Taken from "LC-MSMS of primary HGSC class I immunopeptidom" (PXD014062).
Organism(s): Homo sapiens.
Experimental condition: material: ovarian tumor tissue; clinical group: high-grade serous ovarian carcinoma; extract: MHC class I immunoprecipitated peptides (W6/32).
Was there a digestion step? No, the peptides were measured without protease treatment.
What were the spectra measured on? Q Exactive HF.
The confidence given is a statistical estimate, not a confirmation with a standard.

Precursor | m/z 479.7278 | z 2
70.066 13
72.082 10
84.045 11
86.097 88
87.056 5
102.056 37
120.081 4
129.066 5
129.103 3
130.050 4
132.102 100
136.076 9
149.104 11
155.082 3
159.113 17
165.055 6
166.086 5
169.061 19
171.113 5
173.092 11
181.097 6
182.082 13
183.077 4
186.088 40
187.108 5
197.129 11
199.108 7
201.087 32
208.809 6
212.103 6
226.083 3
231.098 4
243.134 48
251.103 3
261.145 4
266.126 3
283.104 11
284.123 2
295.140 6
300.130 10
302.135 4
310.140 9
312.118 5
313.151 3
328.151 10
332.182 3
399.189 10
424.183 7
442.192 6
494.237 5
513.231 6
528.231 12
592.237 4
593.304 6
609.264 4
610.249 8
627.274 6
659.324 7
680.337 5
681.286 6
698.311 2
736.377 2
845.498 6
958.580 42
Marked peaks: y1 at 132.10, y2 at 261.15, y3 at 332.18, y6 at 659.32, b2 at 186.09, b3 at 300.13, b6 at 627.27, b7 at 698.31, y2-H2O at 243.13, b2-NH3 at 169.06, b3-NH3 at 283.10, b6-H2O at 609.26, b6-NH3 at 610.25, b7-NH3 at 681.29, internal PT-CO at 171.11, internal EA-CO at 173.09, internal PT-H2O at 181.10, internal EA-H2O at 183.08, internal PT at 199.11, internal EA at 201.09, internal NP at 212.10, internal TE at 231.10, internal TEA-H2O at 284.12, internal NPT-H2O at 295.14, internal TEA at 302.14, internal PTE-H2O at 310.14, internal NPT at 313.15, internal PTE at 328.15, internal PTEA at 399.19, internal NPTE at 442.19, internal PTEAE at 528.23, imm P at 70.07, imm E-H2O at 84.05, imm L/I at 86.10, imm N at 87.06, imm E at 102.06
Assignment: GQNPTEAEL (0.99)
Mods: none; Error: +0.7 ppm; Bond coverage: 5 of 8; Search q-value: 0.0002; Observed mass: 957.441 Da; Residues the ladder does not order: G1-Q2, P4-E6